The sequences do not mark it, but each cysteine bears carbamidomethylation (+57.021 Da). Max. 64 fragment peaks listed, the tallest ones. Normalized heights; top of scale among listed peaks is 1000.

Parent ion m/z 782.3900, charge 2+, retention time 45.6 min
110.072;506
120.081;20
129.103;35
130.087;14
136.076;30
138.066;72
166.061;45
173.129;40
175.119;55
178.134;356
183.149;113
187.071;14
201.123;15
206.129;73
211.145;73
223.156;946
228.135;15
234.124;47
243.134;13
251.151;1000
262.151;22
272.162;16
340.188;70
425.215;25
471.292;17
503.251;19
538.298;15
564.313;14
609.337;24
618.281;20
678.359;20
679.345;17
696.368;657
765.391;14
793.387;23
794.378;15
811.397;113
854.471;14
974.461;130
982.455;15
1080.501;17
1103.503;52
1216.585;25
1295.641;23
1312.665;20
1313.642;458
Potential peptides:
1. HLPLEYN(+0.98)SALYSR	highly likely, 90%
Mods: deamidation on N7
Elemental formula: C71H106N18O22
Theoretical neutral mass: 1562.7729 Da
Precursor error: -4.8 ppm
Species: Homo sapiens
Precursor neutral mass: 1562.765 Da
Residues the ladder does not order: H1-L2
What each peak is:
ion	m/z
y1	175.12
y2	262.15
y3	425.22
y4	538.30
y5	609.34
y6	696.37
y7	811.40
y8	974.46
y9	1103.50
y10	1216.59
y11	1313.64
b2	251.15
y6-H2O	678.36
y6-NH3	679.35
y7-H2O	793.39
y11-H2O	1295.64
a2	223.16
int(LP-CO)	183.15
int(LP)	211.15
int(LE)	243.13
int(SAL)	272.16
int(PLE)	340.19
int(PLEY)	503.25
int(PLEYN(+0.98))	618.28
imm(H)	110.07
imm(Y)	136.08

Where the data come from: organism=Homo sapiens. The fragments were produced by HCD.